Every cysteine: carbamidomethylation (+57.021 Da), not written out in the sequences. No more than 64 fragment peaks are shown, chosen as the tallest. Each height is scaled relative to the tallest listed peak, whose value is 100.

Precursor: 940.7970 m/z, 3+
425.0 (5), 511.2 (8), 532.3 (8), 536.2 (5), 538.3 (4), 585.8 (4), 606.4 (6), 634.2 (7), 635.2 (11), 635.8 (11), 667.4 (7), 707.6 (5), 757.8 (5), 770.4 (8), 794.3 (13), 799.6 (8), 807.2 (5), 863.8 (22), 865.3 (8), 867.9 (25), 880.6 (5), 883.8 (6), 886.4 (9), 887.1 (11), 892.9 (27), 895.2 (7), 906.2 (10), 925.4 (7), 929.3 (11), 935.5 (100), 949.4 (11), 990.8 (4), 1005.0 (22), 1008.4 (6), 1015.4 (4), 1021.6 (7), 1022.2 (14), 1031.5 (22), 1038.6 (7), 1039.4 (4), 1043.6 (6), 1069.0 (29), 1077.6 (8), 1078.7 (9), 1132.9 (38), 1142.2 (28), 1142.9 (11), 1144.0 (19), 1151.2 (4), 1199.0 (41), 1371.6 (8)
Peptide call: GYGFIEQENGPDVFVHHSGINATGFK - 0.90
Calculated mass: 2819.3303 Da
Cleavages seen: 7 of 25
Protein match: Cold-shock DNA-binding domain protein (dsmv_1477, S7V8B2)
Protein positions: 14-39
Precursor neutral mass: 2819.369 Da
Stretches of unproven order: G1-F4, Q7-E8, P11-H16, H17-K26
Fragment assignments: {"y10": 1031.5, "y16++": 863.8, "y18++ +NG": 949.4, "y21++ +EQE": 1142.2, "y22++ +I": 1199.0, "y22+++": 799.6, "b4": 425.0, "b5 +I": 538.3, "b6 +E": 667.4, "b9 +QEN": 1038.6, "y21-H2O++": 1132.9, "b16-H2O++ or b25-H2O+++": 886.4, "y19-NH3++ or y19-H2O++": 1005.0, "y20-NH3++ or y20-H2O++": 1069.0}

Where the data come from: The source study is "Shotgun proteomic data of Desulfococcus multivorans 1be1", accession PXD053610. The biological source of the sample is Desulfococcus multivorans DSM 2059. Conditions of this sample: strain: 1be1 (DSM 2059); material: cells; extract: whole-cell lysate, tryptic digest (soluble proteins, shotgun). Digestion of the proteins employed trypsin. Data acquired on Bruker Daltonics amaZon series. Fragments were measured at unit resolution, so match them within 0.5 m/z.